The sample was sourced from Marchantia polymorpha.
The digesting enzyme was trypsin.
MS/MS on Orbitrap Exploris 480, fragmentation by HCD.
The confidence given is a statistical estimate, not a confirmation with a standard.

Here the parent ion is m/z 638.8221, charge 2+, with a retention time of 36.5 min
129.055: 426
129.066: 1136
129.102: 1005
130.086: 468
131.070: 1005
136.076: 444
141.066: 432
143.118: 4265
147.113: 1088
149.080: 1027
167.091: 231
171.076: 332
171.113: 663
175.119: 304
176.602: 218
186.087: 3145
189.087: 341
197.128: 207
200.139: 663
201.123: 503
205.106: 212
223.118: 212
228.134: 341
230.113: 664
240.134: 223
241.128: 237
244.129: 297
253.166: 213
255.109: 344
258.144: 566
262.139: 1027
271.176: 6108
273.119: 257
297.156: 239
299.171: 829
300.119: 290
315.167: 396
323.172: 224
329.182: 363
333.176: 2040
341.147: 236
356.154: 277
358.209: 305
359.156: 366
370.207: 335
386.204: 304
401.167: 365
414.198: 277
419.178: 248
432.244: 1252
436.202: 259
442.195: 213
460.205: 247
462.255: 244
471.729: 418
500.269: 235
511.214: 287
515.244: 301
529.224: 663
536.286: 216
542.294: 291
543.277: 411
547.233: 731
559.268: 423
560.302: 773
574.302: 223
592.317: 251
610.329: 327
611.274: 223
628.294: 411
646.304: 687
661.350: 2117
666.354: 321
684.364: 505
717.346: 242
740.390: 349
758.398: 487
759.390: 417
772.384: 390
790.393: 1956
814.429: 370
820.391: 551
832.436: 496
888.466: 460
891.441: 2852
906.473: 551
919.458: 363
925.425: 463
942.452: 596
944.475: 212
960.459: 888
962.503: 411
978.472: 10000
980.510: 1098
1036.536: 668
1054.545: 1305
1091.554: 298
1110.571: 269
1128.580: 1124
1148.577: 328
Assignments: 147.113 = y1+ +K, 262.139 = y2+ +D, 333.176 = y3+ +A, 432.244 = y4+ +V, 560.302 = y5+ +Q, 661.350 = y6+ +T, 790.393 = y7+ +E, 891.441 = y8+ +T, 978.472 = y9+ +S, 1091.554 = y10+ +I, 1148.577 = y11+ +G, 129.066 = b2+ +AG, 186.087 = b3+ +G, 299.171 = b4+ +I, 386.204 = b5+ +S, 717.346 = b8+ +TET, 944.475 = b10+ +QV, 129.102 = y1-H2O+, 130.086 = y1-NH3+, 244.129 = y2-H2O+, 315.167 = y3-H2O+, 542.294 = y5-H2O+, 543.277 = y5-NH3+, 772.384 = y7-H2O+, 960.459 = y9-H2O+, 271.176 = a4+, 358.209 = a5+, 143.118 = internal-GI-CO, 171.076 = internal-ST-H2O, 171.113 = internal-GI, 189.087 = internal-ST, 200.139 = internal-QV-CO, 201.123 = internal-IS, 228.134 = internal-QV, 230.113 = internal-TQ, 240.134 = internal-GIS-H2O, 258.144 = internal-GIS, 329.182 = internal-TQV, 341.147 = internal-ETQ-H2O, 359.156 = internal-ETQ, 414.198 = internal-QVAD, 419.178 = internal-STET, 460.205 = internal-TETQ
Candidates:
- AGGISTETQVADK (99%)
Modifications: none; Monoisotopic mass: 1275.6307 Da; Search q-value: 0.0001; From protein: 1-phosphatidylinositol 4-kinase (AXG93_1433s1260, A0A176W8W1); Residues: 920-932; Taxon: Marchantia polymorpha